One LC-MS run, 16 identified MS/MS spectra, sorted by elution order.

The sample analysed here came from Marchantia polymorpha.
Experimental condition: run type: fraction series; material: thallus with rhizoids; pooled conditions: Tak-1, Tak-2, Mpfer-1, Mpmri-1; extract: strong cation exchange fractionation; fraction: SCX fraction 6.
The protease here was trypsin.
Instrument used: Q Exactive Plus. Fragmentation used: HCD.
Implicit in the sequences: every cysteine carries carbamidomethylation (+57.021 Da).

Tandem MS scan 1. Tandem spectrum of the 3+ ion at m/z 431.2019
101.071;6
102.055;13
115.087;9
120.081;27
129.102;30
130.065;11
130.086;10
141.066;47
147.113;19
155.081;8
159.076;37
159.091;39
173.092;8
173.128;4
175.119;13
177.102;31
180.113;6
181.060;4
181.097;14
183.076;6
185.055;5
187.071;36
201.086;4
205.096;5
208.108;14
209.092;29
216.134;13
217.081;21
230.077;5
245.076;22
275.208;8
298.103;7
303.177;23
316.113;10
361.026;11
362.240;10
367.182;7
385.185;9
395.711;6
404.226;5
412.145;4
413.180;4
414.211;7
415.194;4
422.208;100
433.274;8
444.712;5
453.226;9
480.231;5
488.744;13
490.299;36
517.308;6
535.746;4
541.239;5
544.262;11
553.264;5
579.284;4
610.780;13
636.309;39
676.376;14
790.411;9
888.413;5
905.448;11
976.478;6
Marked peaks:
m/z 147.113: y1 +K
m/z 275.208: y2 +K
m/z 362.240: y3 +S
m/z 433.274: y4 +A
m/z 490.299: y5 +G
m/z 676.376: y6 +W
m/z 790.411: y7 +N
m/z 395.711: y7++
m/z 905.448: y8 +D
m/z 453.226: y8++
m/z 976.478: y9 +A
m/z 488.744: y9++
m/z 553.264: y10++ +E
m/z 610.780: y11++ +D
m/z 187.071: b2 +AD
m/z 316.113: b3 +E
m/z 129.102: y1-H2O
m/z 130.086: y1-NH3
m/z 888.413: y8-NH3
m/z 444.712: y8-NH3++
m/z 480.231: y9-NH3++
m/z 544.262: y10-H2O++
m/z 298.103: b3-H2O
m/z 159.076: a2
m/z 102.055: immonium E
m/z 159.091: immonium W
Suggested sequence: ADEADNWGASKK
Assignment confidence: confident, 99%
Runners-up: nothing close
PTMs: none
Molecular formula: C54H82N16O21
Observed mass: 1290.584 Da

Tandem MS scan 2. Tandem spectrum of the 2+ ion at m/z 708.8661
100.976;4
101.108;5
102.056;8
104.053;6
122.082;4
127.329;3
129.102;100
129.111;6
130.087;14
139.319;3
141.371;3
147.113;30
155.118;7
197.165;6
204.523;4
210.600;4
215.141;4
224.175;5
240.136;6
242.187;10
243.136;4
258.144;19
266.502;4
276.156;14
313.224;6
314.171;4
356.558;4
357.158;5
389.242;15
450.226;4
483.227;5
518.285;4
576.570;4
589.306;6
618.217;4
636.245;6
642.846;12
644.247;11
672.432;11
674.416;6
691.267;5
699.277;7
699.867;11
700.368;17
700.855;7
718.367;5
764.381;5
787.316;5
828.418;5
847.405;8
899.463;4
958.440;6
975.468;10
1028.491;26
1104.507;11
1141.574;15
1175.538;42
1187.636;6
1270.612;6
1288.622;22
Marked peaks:
m/z 147.113: y1 +K
m/z 276.156: y2 +E
m/z 389.242: y3 +I
m/z 518.285: y4 +E
m/z 718.367: y6 +EA
m/z 847.405: y7 +E
m/z 975.468: y8 +Q
m/z 1104.507: y9 +E
m/z 1175.538: y10 +A
m/z 1288.622: y11 +L
m/z 242.187: b2 +KL
m/z 313.224: b3 +A
m/z 828.418: b7
m/z 899.463: b8 +A
m/z 450.226: b8++
m/z 1028.491: b9 +E
m/z 1141.574: b10 +I
m/z 1270.612: b11 +E
m/z 129.102: y1-H2O
m/z 130.087: y1-NH3
m/z 258.144: y2-H2O
m/z 958.440: y8-NH3
m/z 224.175: b2-H2O
m/z 101.108: a1
m/z 699.867: parent-H2O++
m/z 215.141: int. EI-CO
m/z 243.136: int. EI
m/z 314.171: int. LAE
m/z 102.056: immonium E
m/z 700.368: parent-H2O++ iso1
Suggested sequence: KLAEQEEAEIEK
Assignment confidence: confident, 99%
Runners-up: nothing close
PTMs: none
Molecular formula: C60H101N15O24
Observed mass: 1415.718 Da

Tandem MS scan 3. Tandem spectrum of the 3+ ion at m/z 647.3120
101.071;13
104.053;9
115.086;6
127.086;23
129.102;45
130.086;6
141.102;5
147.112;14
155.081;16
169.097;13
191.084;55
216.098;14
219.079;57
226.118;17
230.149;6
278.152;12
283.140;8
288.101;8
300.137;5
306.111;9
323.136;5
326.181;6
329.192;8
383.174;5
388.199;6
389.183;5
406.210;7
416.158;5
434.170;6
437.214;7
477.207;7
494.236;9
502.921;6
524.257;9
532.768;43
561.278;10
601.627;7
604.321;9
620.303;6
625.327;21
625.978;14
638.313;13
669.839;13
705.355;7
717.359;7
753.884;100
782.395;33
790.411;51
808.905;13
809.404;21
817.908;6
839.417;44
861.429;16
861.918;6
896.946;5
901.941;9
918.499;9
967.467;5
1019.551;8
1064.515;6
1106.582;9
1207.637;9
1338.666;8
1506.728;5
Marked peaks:
m/z 147.112: y1 +K
m/z 278.152: y2 +M
m/z 406.210: y3 +Q
m/z 790.411: y7
m/z 918.499: y8 +K
m/z 1019.551: y9 +T
m/z 1106.582: y10 +S
m/z 1207.637: y11 +T
m/z 604.321: y11++
m/z 1338.666: y12 +M
m/z 669.839: y12++
m/z 705.355: y13++ +A
m/z 753.884: y14++ +P
m/z 817.908: y15++ +Q
m/z 861.429: y16++ +S
m/z 896.946: y17++ +A
m/z 219.079: b2 +M(+15.99)A
m/z 306.111: b3 +S
m/z 434.170: b4 +Q
m/z 129.102: y1-H2O
m/z 130.086: y1-NH3
m/z 388.199: y3-H2O
m/z 389.183: y3-NH3
m/z 808.905: y15-H2O++
m/z 809.404: y15-NH3++
m/z 155.081: b2-CH4SO
m/z 288.101: b3-H2O
m/z 416.158: b4-H2O
m/z 191.084: a2
m/z 625.978: parent-CH4SO+++
m/z 141.102: int. PA-CO
m/z 169.097: int. PA
m/z 216.098: int. SQ
m/z 226.118: int. QP
m/z 230.149: int. TK
m/z 300.137: int. PAM
m/z 101.071: immonium Q
m/z 104.053: immonium M
Suggested sequence: M(+15.99)ASQPAMTSTKPSTVQMK
Assignment confidence: confident, 99%
Runners-up: nothing close
PTMs: oxidation on M1
Molecular formula: C79H138N22O28S3
Observed mass: 1938.914 Da

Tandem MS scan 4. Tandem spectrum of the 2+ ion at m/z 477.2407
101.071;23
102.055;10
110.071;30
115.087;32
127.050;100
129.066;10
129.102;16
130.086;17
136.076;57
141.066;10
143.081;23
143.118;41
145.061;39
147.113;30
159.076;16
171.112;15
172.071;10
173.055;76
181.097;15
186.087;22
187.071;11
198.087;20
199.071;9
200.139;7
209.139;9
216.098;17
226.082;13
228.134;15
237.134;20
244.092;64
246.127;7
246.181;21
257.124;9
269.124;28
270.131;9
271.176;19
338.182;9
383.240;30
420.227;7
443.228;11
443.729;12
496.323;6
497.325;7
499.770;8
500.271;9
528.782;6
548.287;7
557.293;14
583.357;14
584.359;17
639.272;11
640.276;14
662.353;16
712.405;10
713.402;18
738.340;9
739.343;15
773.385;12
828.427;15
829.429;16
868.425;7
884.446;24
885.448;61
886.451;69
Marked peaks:
m/z 147.113: y1 +K
m/z 420.227: y3 +CL
m/z 662.353: y5 +EL
m/z 129.102: y1-H2O
m/z 130.086: y1-NH3
m/z 773.385: y6-NH3
m/z 101.071: immonium Q
m/z 102.055: immonium E
m/z 136.076: immonium Y
Suggested sequence: YQELCLK
Assignment confidence: fairly confident, 90%
Runners-up: nothing close
PTMs: only the fixed ones
Molecular formula: C42H68N10O13S
Observed mass: 952.467 Da
Looks chimeric with: GDAAGGLGDESLHVK (3+), giving b2 173.055, b3 244.092, y2 246.181, y3 383.240, y4 496.323, y5 583.357, y8 884.446

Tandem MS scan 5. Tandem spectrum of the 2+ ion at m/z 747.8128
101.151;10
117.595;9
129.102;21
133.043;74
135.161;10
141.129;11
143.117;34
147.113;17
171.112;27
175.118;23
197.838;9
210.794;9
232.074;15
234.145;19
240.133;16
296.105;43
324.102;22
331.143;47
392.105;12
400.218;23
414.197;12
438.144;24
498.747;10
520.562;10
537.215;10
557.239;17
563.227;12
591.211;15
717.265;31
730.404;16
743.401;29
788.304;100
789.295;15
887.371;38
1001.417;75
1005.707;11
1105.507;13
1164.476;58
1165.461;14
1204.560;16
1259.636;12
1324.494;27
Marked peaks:
m/z 147.113: y1 +K
m/z 234.145: y2 +S
m/z 557.239: y4 +CY
m/z 717.265: y5 +C
m/z 788.304: y6 +A
m/z 887.371: y7 +V
m/z 1001.417: y8 +N
m/z 1164.476: y9 +Y
m/z 1324.494: y10 +C
m/z 171.112: b2 +VA
m/z 331.143: b3 +C
m/z 129.102: y1-H2O
m/z 143.117: a2
m/z 232.074: int. AC
m/z 296.105: int. CY-CO
m/z 324.102: int. CY
m/z 392.105: int. ACC
m/z 438.144: int. CYN
m/z 133.043: immonium C(cam)
Suggested sequence: VACYNVACCYSK
Assignment confidence: confident, 99%
Runners-up: nothing close
PTMs: only the fixed ones
Molecular formula: C62H95N17O20S3
Observed mass: 1493.611 Da

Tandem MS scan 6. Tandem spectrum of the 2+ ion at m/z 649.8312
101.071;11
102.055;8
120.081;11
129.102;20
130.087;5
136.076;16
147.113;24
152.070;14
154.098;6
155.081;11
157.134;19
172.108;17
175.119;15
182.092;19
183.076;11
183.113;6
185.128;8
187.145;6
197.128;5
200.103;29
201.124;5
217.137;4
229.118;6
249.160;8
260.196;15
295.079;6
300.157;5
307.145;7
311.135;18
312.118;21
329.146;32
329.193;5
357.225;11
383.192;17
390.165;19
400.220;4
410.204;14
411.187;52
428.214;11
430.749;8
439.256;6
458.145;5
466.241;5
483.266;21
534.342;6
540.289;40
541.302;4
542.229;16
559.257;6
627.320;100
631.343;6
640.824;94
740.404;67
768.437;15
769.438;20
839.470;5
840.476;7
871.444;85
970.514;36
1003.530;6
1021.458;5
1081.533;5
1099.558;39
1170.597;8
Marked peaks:
m/z 175.119: y1 +R
m/z 329.193: y3 +PG
m/z 483.266: y5 +PG
m/z 540.289: y6 +G
m/z 627.320: y7 +S
m/z 740.404: y8 +I
m/z 871.444: y9 +M
m/z 970.514: y10 +V
m/z 1099.558: y11 +E
m/z 1170.597: y12 +A
m/z 200.103: b2 +QA
m/z 329.146: b3 +E
m/z 428.214: b4 +V
m/z 559.257: b5 +M
m/z 466.241: y5-NH3
m/z 182.092: b2-H2O
m/z 183.076: b2-NH3
m/z 311.135: b3-H2O
m/z 312.118: b3-NH3
m/z 410.204: b4-H2O
m/z 411.187: b4-NH3
m/z 542.229: b5-NH3
m/z 101.071: a1
m/z 172.108: a2
m/z 400.220: a4
m/z 640.824: parent-H2O++
m/z 155.081: int. GP
m/z 183.113: int. IS-H2O
m/z 201.124: int. IS
m/z 229.118: int. EV
m/z 300.157: int. AEV
m/z 102.055: immonium E
Suggested sequence: QAEVMISGPGPGR
Assignment confidence: confident, 99%
Runners-up: nothing close
PTMs: none
Molecular formula: C54H91N17O18S
Observed mass: 1297.648 Da

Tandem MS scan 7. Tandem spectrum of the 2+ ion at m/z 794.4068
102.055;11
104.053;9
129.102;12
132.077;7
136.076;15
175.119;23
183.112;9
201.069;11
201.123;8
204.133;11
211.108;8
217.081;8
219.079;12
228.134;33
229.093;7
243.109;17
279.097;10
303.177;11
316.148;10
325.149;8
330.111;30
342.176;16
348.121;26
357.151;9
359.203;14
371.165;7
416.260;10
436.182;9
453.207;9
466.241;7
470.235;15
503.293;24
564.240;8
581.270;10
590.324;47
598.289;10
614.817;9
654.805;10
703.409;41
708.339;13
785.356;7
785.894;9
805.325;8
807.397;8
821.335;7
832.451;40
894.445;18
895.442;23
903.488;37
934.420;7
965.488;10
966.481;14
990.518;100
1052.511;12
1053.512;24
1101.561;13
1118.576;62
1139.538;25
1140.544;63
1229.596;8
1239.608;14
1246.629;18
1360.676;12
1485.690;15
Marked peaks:
m/z 175.119: y1 +R
m/z 303.177: y2 +Q
m/z 416.260: y3 +L
m/z 503.293: y4 +S
m/z 590.324: y5 +S
m/z 703.409: y6 +L
m/z 832.451: y7 +E
m/z 903.488: y8 +A
m/z 990.518: y9 +S
m/z 1118.576: y10 +Q
m/z 1246.629: y11 +Q
m/z 1360.676: y12 +N
m/z 228.134: b2 +LN
m/z 342.176: b3 +N
m/z 470.235: b4 +Q
m/z 598.289: b5 +Q
m/z 614.817: y11-H2O++
m/z 211.108: b2-NH3
m/z 325.149: b3-NH3
m/z 453.207: b4-NH3
m/z 581.270: b5-NH3
m/z 785.894: parent-NH3++
m/z 183.112: int. LS-H2O
m/z 201.123: int. LS
m/z 229.093: int. NN
m/z 243.109: int. NQ
m/z 357.151: int. NNQ
m/z 371.165: int. NQQ
m/z 102.055: immonium E
Suggested sequence: LNNQQSAELSSLQR
Assignment confidence: confident, 99%
Runners-up: nothing close
PTMs: none
Molecular formula: C64H110N22O25
Observed mass: 1586.799 Da
Looks chimeric with: MSEVSSASVNQSGFR (2+), giving b2 219.079, b3 348.121, y4 466.241, y6 708.339, y8 894.445, y10 1052.511, y11 1139.538

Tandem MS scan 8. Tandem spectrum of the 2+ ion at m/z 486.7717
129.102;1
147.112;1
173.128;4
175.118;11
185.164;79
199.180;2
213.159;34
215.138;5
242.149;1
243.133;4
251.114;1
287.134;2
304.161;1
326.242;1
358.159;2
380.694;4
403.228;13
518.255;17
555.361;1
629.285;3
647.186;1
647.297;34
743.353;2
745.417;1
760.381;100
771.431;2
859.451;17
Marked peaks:
m/z 175.118: y1 +R
m/z 304.161: y2 +E
m/z 403.228: y3 +V
m/z 518.255: y4 +D
m/z 647.297: y5 +E
m/z 760.381: y6 +I
m/z 380.694: y6++
m/z 859.451: y7 +V
m/z 213.159: b2 +IV
m/z 326.242: b3 +I
m/z 287.134: y2-NH3
m/z 629.285: y5-H2O
m/z 743.353: y6-NH3
m/z 185.164: a2
m/z 215.138: int. IE-CO
m/z 243.133: int. IE
m/z 358.159: int. IED
Suggested sequence: IVIEDVER
Assignment confidence: confident, 99%
Runners-up: nothing close
PTMs: none
Molecular formula: C42H73N11O15
Observed mass: 971.529 Da

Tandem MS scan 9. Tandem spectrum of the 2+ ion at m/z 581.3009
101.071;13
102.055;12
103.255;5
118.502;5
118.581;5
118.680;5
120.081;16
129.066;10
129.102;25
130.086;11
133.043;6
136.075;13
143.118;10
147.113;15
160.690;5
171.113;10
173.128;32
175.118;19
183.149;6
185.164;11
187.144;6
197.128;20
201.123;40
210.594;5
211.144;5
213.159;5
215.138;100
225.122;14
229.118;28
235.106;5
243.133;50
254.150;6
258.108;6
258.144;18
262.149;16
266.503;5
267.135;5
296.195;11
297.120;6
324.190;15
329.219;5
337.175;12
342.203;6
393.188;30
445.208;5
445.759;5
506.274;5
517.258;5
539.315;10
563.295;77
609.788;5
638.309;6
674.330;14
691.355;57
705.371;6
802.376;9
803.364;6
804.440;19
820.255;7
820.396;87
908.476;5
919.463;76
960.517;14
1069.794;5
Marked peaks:
m/z 175.118: y1 +R
m/z 262.149: y2 +S
m/z 393.188: y3 +M
m/z 506.274: y4 +L
m/z 563.295: y5 +G
m/z 691.355: y6 +Q
m/z 820.396: y7 +E
m/z 919.463: y8 +V
m/z 243.133: b2 +EI
m/z 342.203: b3 +V
m/z 674.330: y6-NH3
m/z 337.175: y6-H2O++
m/z 803.364: y7-NH3
m/z 225.122: b2-H2O
m/z 324.190: b3-H2O
m/z 638.309: b6-H2O
m/z 102.055: a1
m/z 215.138: a2
m/z 143.118: int. GL-CO
m/z 171.113: int. GL
m/z 185.164: int. IV-CO
m/z 201.123: int. VE-CO
m/z 213.159: int. IV
m/z 229.118: int. VE
m/z 258.108: int. EQ
m/z 101.071: immonium Q
Suggested sequence: EIVEQGLMSR
Assignment confidence: confident, 99%
Runners-up: nothing close
PTMs: none
Molecular formula: C48H84N14O17S
Observed mass: 1160.587 Da

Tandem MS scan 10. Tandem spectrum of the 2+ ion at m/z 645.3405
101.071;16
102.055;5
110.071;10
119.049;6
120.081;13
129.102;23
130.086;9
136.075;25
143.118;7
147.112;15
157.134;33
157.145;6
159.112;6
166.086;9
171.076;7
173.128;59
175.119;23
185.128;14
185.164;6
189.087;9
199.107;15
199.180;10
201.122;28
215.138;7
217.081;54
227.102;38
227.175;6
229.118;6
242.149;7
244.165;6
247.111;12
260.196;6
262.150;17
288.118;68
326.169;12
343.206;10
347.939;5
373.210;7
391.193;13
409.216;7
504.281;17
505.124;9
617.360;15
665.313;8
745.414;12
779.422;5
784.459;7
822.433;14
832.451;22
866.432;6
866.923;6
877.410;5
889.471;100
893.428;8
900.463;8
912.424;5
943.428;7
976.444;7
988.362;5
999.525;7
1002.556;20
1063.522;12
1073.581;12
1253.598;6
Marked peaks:
m/z 175.119: y1 +R
m/z 262.150: y2 +S
m/z 391.193: y3 +E
m/z 504.281: y4 +L
m/z 617.360: y5 +L
m/z 745.414: y6 +Q
m/z 373.210: y6++
m/z 832.451: y7 +S
m/z 889.471: y8 +G
m/z 1002.556: y9 +L
m/z 217.081: b2 +TD
m/z 288.118: b3 +A
m/z 189.087: a2
m/z 157.134: int. AL-CO
m/z 185.128: int. AL
m/z 199.180: int. LL-CO
m/z 227.175: int. LL
m/z 242.149: int. QL
m/z 101.071: immonium Q
m/z 102.055: immonium E
Suggested sequence: TDALGSQLLESR
Assignment confidence: confident, 99%
Runners-up: nothing close
PTMs: none
Molecular formula: C53H92N16O21
Observed mass: 1288.666 Da

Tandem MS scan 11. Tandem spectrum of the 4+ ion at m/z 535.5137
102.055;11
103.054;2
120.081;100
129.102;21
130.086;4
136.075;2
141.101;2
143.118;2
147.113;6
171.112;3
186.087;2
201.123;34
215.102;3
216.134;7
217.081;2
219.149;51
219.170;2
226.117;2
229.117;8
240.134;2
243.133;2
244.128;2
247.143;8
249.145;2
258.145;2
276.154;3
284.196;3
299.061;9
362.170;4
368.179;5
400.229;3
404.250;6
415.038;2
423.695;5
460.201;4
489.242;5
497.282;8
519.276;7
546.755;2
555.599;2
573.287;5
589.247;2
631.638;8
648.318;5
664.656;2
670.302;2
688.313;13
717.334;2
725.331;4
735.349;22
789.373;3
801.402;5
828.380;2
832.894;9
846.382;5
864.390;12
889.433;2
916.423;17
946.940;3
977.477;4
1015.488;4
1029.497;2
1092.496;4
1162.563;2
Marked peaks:
m/z 147.113: y1 +K
m/z 276.154: y2 +E
m/z 404.250: y3 +K
m/z 519.276: y4 +D
m/z 648.318: y5 +E
m/z 735.349: y6 +S
m/z 368.179: y6++
m/z 864.390: y7 +E
m/z 977.477: y8 +L
m/z 489.242: y8++
m/z 1092.496: y9 +D
m/z 546.755: y9++
m/z 725.331: y12++ +EDL
m/z 789.373: y13++ +K
m/z 832.894: y14++ +S
m/z 555.599: y14+++
m/z 889.433: y15++ +I
m/z 946.940: y16++ +D
m/z 631.638: y16+++
m/z 664.656: y17+++ +V
m/z 247.143: b2 +FV
m/z 362.170: b3 +D
m/z 1162.563: b10
m/z 129.102: y1-H2O
m/z 130.086: y1-NH3
m/z 258.145: y2-H2O
m/z 717.334: y6-H2O
m/z 846.382: y7-H2O
m/z 423.695: y7-H2O++
m/z 219.149: a2
m/z 201.123: int. IS
m/z 215.102: int. VD
m/z 216.134: int. SK
m/z 217.081: int. ES
m/z 229.117: int. DI
m/z 243.133: int. LE
m/z 244.128: int. DK
m/z 460.201: int. SKED
m/z 102.055: immonium E
m/z 120.081: immonium F
Suggested sequence: FVDISKEDLDLESEDKEK
Assignment confidence: confident, 99%
Runners-up: nothing close
PTMs: none
Molecular formula: C92H147N21O37
Observed mass: 2138.026 Da

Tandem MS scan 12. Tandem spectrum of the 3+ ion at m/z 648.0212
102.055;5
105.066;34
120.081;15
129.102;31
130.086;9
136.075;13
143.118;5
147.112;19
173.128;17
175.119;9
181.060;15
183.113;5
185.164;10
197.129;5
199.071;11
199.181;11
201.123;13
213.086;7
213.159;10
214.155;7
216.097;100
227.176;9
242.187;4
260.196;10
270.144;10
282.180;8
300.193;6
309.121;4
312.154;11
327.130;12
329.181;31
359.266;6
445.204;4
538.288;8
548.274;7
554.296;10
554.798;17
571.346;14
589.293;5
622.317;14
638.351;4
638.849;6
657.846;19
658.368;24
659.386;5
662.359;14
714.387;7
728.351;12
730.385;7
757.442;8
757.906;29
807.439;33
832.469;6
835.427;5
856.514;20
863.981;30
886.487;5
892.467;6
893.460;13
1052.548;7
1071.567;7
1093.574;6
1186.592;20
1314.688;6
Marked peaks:
m/z 147.112: y1 +K
m/z 260.196: y2 +I
m/z 359.266: y3 +V
m/z 571.346: y5 +PD
m/z 757.442: y7 +VS
m/z 886.487: y8 +E
m/z 1071.567: y10 +GQ
m/z 1186.592: y11 +D
m/z 1314.688: y12 +K
m/z 657.846: y12++
m/z 714.387: y13++ +I
m/z 757.906: y14++ +S
m/z 807.439: y15++ +V
m/z 863.981: y16++ +L
m/z 216.097: b2 +SQ
m/z 329.181: b3 +L
m/z 129.102: y1-H2O
m/z 130.086: y1-NH3
m/z 242.187: y2-H2O
m/z 199.071: b2-NH3
m/z 312.154: b3-NH3
m/z 173.128: int. SI-CO
m/z 183.113: int. SI-H2O
m/z 185.164: int. LV-CO
m/z 201.123: int. SI
m/z 213.086: int. PD
m/z 213.159: int. LV
m/z 282.180: int. LVS-H2O
m/z 300.193: int. LVS
m/z 102.055: immonium E
Suggested sequence: SQLVSIKDGQEVSPDVIK
Assignment confidence: confident, 99%
Runners-up: nothing close
PTMs: none
Molecular formula: C84H144N22O30
Observed mass: 1941.042 Da

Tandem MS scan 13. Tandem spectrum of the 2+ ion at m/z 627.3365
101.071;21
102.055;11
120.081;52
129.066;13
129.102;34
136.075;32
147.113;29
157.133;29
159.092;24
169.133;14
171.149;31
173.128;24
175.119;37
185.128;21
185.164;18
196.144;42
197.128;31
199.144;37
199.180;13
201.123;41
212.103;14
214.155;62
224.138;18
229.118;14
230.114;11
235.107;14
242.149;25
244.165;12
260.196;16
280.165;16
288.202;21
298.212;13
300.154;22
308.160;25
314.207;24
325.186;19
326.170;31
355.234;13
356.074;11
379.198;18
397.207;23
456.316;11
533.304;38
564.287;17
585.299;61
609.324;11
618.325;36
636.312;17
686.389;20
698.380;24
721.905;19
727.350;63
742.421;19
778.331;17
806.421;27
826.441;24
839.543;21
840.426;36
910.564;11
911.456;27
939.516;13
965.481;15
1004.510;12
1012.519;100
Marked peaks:
m/z 175.119: y1 +R
m/z 564.287: y5
m/z 727.350: y6 +Y
m/z 840.426: y7 +L
m/z 1012.519: y9 +TA
m/z 242.149: b2 +QI
m/z 224.138: b2-H2O
m/z 325.186: b3-H2O
m/z 326.170: b3-NH3
m/z 397.207: b4-NH3
m/z 101.071: a1
m/z 214.155: a2
m/z 618.325: parent-H2O++
m/z 120.081: immonium F
m/z 136.075: immonium Y
Suggested sequence: QITALYNFGAR
Assignment confidence: confident, 99%
Runners-up: nothing close
PTMs: none
Molecular formula: C57H88N16O16
Observed mass: 1252.658 Da

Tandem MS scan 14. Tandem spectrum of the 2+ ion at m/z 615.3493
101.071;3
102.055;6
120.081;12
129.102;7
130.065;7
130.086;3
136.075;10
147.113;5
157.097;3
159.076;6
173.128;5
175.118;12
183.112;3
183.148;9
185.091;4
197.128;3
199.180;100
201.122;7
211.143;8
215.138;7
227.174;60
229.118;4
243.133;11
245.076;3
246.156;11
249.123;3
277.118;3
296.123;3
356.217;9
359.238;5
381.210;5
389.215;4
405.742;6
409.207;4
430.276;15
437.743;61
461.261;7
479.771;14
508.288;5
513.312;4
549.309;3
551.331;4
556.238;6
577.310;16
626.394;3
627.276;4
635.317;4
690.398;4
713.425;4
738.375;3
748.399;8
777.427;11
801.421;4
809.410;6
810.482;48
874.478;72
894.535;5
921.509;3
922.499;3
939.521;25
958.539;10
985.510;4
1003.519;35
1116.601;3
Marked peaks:
m/z 147.113: y1 +K
m/z 635.317: y5
m/z 748.399: y6 +I
m/z 958.539: y8 +PI
m/z 479.771: y8++
m/z 159.076: b2 +TG
m/z 129.102: y1-H2O
m/z 130.086: y1-NH3
m/z 894.535: y8-CH4SO
Suggested sequence: TGLPIINIM(+15.99)NK
Assignment confidence: fairly confident, 90%
Runners-up: nothing close
PTMs: oxidation on M9
Molecular formula: C54H96N14O16S
Observed mass: 1228.684 Da
Looks chimeric with: LNTDESPYIATEYGIR (3+), giving y1 175.118, y4 508.288, y6 738.375, y7 809.410, y8 922.499

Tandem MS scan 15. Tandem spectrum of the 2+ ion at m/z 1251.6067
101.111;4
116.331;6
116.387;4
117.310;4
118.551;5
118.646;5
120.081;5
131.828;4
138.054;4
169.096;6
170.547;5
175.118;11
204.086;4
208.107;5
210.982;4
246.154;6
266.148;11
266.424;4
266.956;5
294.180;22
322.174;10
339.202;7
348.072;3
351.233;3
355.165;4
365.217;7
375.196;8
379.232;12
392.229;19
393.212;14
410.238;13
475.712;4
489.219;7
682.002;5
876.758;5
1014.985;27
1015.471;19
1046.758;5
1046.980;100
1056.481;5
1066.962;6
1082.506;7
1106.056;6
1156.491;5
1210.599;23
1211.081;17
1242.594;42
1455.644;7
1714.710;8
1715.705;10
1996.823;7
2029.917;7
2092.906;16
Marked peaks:
m/z 175.118: y1 +R
m/z 246.154: y2 +A
m/z 375.196: y3 +E
m/z 1156.491: y9
m/z 1455.644: y12 +LGE
m/z 1714.710: y15 +SGD
m/z 1046.980: y19++
m/z 1082.506: y20++ +A
m/z 339.202: b3 +QPL
m/z 410.238: b4 +A
m/z 1014.985: y19-CH4SO++
m/z 208.107: b2-H2O
m/z 322.174: b3-NH3
m/z 392.229: b4-H2O
m/z 393.212: b4-NH3
m/z 1242.594: parent-H2O++
m/z 169.096: int. AP
m/z 266.148: int. APP
m/z 379.232: int. PLAP
m/z 120.081: immonium F
m/z 1715.705: y15 iso1
Suggested sequence: QPLAPPAISGDLGEFM(+15.99)SWVDEAR
Assignment confidence: fairly confident, 90%
Runners-up: nothing close
PTMs: oxidation on M16
Molecular formula: C111H168N28O36S
Observed mass: 2501.199 Da

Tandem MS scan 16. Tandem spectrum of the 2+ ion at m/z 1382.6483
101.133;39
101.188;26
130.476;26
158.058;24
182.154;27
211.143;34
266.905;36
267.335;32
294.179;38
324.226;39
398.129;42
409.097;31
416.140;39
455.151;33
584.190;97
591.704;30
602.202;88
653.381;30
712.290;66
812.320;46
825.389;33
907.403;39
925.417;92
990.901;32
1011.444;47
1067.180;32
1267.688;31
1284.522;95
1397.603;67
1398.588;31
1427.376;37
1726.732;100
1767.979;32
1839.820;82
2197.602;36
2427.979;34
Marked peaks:
m/z 294.179: y2 +FK
m/z 712.290: y6
m/z 825.389: y7 +L
m/z 1011.444: y9 +DA
m/z 1284.522: y12 +GSE
m/z 1397.603: y13 +L
m/z 1839.820: y17
m/z 416.140: b5
m/z 602.202: b7 +GE
m/z 925.417: b10 +PLI
m/z 398.129: b5-H2O
m/z 455.151: b6-H2O
m/z 584.190: b7-H2O
m/z 907.403: b10-H2O
m/z 211.143: int. PL
m/z 324.226: int. PLI
m/z 653.381: int. PLILTD
Suggested sequence: EGGGDGEPLILTDILGSEDALGDMDFK
Assignment confidence: fairly confident, 90%
Runners-up: nothing close
PTMs: none
Molecular formula: C118H186N28O46S
Observed mass: 2763.282 Da